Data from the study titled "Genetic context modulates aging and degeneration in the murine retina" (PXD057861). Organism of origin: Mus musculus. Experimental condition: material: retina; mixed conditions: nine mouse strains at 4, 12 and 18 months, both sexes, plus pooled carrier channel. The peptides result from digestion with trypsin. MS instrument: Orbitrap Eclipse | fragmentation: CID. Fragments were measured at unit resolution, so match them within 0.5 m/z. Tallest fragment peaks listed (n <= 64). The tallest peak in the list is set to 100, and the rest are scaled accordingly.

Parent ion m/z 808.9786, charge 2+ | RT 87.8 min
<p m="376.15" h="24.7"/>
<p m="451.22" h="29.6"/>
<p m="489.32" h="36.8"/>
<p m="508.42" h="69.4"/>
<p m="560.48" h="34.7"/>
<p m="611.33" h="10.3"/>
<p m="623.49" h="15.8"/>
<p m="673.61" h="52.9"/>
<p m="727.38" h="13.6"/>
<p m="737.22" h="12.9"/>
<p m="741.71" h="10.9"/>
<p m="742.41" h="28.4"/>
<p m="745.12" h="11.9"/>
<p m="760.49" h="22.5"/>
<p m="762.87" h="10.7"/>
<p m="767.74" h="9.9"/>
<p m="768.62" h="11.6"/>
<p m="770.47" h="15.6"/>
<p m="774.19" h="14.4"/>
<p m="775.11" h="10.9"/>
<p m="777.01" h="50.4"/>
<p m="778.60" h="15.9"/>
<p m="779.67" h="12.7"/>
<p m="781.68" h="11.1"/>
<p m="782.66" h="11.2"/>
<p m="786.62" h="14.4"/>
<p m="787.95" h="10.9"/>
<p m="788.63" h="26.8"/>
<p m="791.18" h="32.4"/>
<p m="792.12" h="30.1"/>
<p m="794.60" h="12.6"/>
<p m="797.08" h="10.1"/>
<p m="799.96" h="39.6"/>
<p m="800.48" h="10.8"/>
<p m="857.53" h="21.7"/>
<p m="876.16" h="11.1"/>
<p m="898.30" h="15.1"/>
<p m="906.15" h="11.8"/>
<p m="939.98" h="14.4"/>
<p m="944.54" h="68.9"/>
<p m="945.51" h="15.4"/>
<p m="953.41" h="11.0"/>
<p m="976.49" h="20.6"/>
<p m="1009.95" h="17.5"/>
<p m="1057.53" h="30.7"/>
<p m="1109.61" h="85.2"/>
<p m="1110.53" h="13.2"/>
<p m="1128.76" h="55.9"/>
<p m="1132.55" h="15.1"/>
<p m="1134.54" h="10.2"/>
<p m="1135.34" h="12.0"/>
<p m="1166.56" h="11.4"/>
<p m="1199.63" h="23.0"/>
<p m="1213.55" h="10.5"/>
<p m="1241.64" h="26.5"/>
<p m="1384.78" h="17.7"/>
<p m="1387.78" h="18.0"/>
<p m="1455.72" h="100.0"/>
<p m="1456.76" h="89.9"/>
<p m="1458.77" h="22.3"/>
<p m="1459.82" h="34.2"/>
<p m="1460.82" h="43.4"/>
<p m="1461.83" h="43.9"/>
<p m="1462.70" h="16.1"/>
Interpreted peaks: 376.15 [b1], 451.22 [y1], 489.32 [b2], 508.42 [y2], 560.48 [b3], 623.49 [y3], 673.61 [b4], 742.41 [b5-H2O], 760.49 [b5], 770.47 [y4], 799.96 [parent-H2O^2], 857.53 [y5], 944.54 [y6], 945.51 [y6 13C], 976.49 [b7-H2O], 1057.53 [y7], 1109.61 [b8], 1110.53 [b8 13C], 1128.76 [y8], 1166.56 [b9], 1241.64 [y9]
Best match: (tmtpro)-AIALSSFDGK(tmtpro)
Probability: 99%
Also possible: none found
Mods: a TMTpro tag on the N-terminus and a TMTpro tag on K10; Molecular formula: C61[13C]14H123N13[15N]4O21; Calculated monoisotopic mass: 1615.9431 Da; Mass error: -0.3 ppm; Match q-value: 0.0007; Specificity: one end was not made by the enzyme